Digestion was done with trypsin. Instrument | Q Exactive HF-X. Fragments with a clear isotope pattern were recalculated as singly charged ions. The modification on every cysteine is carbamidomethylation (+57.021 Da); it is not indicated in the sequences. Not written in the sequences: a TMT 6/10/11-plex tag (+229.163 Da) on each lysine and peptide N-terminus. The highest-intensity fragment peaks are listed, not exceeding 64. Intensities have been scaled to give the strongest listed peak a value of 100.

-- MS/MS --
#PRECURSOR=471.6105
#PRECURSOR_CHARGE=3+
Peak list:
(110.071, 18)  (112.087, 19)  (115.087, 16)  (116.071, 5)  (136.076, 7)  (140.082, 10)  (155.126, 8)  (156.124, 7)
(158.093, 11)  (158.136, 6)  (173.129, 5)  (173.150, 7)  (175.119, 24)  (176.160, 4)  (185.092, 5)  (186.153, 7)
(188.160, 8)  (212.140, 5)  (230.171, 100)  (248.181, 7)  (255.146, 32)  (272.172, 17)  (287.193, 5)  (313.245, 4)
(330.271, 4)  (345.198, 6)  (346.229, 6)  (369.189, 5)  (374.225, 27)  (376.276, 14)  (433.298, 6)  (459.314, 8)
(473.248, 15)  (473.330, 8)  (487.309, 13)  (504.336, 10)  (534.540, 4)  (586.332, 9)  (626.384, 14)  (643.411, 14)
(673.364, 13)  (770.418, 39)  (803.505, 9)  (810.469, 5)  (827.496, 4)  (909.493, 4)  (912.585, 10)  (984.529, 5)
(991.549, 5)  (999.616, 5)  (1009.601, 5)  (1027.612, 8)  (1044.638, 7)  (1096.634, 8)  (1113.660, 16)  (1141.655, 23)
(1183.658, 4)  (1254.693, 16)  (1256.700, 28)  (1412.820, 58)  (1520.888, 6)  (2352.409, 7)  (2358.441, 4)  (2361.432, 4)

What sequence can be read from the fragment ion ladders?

The 3+ precursor ion, m/z 471.6105, has neutral mass 1411.810 Da.

y ions read from the C-terminal end; the starting point is water plus a proton (19.018):
y1 175.119: +156.101 = R
y2 272.172: +97.053 = P
y4 473.248: +201.076 = a gap (could be N + S, in either order)
y5 586.332: +113.084 = L/I
y6 673.364: +87.032 = S
y7 770.418: +97.054 = P
From the final y ion to the whole peptide (MH+): 642.40 = a gap, not read here

The b ladder begins at 1.007 (a proton) and is read from the N-terminus:
b1 287.193: +286.186 = G with the terminal +229.16
b2 374.225: +87.032 = S
b3 487.309: +113.084 = L/I
b4 643.411: +156.102 = R
b6 827.496: +184.085 = a gap (could be P + S, in either order)
b8 1027.612: +200.116 = a gap (could be L/I + S, or T + V, in either order)
b9 1141.655: +114.043 = N
Last b ion to MH+ minus water: 253.15 = a gap (could be P + R, in either order)

b 1027.612 plus y 473.248 differs from the neutral mass plus two protons by 87.04 = S

The peptide comes out as GSIRPSISNPR, calculated mass 1411.810 Da. The mass differences alone cannot distinguish L from I.

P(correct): 0.99
Interpreted peaks:
  230.171 cleaved tag
  1412.820 precursor
  770.418 y7
  255.146 y2-NH3
  374.225 b2
  175.119 y1
  1141.655 b9
  112.087 Imm-R-NH3
  272.172 y2
  1113.660 a9
  473.248 y4
  626.384 b4-NH3
  643.411 b4
  673.364 y6
  487.309 b3
  158.093 y1-NH3
  586.332 y5
  459.314 a3
  1027.612 b8
  346.229 a2
  999.616 a8
  1009.601 b8-H2O
  369.189 y3-NH3
  287.193 b1
  810.469 b6-NH3
  909.493 y8-NH3
  827.496 b6